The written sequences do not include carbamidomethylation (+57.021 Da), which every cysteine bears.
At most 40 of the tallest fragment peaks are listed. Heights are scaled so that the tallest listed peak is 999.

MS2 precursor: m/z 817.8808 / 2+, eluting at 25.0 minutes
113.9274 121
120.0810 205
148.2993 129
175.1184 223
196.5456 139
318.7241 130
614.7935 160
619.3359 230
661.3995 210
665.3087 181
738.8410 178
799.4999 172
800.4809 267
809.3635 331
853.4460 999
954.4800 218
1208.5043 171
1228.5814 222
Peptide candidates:
- SAFTCNTPHGVCKR, almost certain, 99%
Elemental formula: C67H107N23O21S2; Calculated monoisotopic mass: 1633.7453 Da; Precursor error: +1.0 ppm; Share of listed intensity explained: 69%; Protein match: DNA-directed RNA polymerase subunit beta' (rpoC, A0ABM5M3F4); Residues: 888-901; Measured neutral mass: 1633.747 Da
Identified fragments:
120.0810: imm F
175.1184: y(1)
614.7935: y(10)^2+
619.3359: y(5)
665.3087: y(11)^2+
738.8410: y(12)^2+
809.3635: precursor-NH3^2+
853.4460: y(7)
954.4800: y(8)
1228.5814: y(10)

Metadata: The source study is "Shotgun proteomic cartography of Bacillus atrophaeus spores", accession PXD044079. In terms of species, the sample is from Bacillus atrophaeus ATCC 9372. Sample conditions: strain: ATCC 9372; material: spores; extract: SDS-PAGE single band, trypsin digest. Enzyme: trypsin. MS instrument: Q Exactive HF.